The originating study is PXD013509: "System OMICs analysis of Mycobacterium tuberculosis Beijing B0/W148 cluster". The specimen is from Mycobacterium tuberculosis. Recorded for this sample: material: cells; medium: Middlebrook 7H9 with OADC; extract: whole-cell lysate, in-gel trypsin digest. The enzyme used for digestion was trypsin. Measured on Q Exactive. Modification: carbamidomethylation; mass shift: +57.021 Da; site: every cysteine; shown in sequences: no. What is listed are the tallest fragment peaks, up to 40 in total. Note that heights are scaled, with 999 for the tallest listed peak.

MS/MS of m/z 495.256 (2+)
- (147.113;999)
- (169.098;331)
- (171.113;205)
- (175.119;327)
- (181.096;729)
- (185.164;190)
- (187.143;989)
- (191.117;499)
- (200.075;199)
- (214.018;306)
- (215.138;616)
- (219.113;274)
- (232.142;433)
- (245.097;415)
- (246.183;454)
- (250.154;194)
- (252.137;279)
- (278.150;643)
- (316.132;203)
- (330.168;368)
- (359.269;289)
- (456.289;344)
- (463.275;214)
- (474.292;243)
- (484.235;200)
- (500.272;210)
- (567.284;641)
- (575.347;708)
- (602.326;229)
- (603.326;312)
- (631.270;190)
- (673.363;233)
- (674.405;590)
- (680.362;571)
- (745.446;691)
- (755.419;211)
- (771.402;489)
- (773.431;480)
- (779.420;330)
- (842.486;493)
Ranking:
* AFAEDLPAR: 0.90
Theoretical neutral mass: 988.4978 Da; Neutral mass: 988.497 Da; Residues whose order the peaks leave open: A1-F2, A3-D5, L6-A8
Assignments: 191.12 a2, 771.40 y7, 456.29 y4, 175.12 y1, 219.11 b2